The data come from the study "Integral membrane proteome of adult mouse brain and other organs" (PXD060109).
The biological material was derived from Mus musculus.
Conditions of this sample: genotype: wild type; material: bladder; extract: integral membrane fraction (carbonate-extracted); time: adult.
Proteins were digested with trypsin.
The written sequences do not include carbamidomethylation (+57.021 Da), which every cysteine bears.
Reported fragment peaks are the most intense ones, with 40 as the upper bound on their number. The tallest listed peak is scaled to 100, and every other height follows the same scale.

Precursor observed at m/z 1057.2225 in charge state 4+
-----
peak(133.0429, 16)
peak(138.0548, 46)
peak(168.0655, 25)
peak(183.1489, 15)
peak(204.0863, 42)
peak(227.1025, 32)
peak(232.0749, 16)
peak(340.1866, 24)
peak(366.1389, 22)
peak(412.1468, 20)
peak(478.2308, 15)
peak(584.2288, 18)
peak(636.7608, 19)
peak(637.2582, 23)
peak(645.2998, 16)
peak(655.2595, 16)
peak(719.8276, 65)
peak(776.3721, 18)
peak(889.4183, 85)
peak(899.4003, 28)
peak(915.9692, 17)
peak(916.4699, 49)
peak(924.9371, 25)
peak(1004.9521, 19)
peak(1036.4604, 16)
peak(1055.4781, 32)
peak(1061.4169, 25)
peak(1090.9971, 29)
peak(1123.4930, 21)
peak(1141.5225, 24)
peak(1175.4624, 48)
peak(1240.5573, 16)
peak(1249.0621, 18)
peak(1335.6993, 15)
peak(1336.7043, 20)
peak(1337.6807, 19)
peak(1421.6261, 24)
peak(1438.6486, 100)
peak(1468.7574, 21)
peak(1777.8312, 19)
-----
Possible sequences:
* EGQDATACEVNPLACLSQTATCAPEIPAFSHGGFAYRDN (prob. 90%)
Monoisotopic mass: 4224.8575 Da
Bonds covered: 14 of 38
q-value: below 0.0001
Species: Mus musculus
Residues the ladder does not order: E1-V10, P12-L16, S17-Q18, P24-E25, P27-F29, G32-N39
Explained peaks: 899.4003 y8, 1036.4604 y9, 1123.4930 y10, 1438.6486 y13, 719.8276 y13++, 776.3721 y14++, 1777.8312 y16, 889.4183 y16++, 924.9371 y17++, 1004.9521 y18++, 1055.4781 y19++, 1090.9971 y20++, 1141.5225 y21++, 1249.0621 y23++, 1061.4169 b10, 1175.4624 b11, 1421.6261 y13-NH3, 1240.5573 y23-NH3++, 412.1468 b4-H2O, 584.2288 b6-H2O, 227.1025 internal PE, 232.0749 internal AC, 340.1866 internal PEI, 133.0429 Imm-C(cam)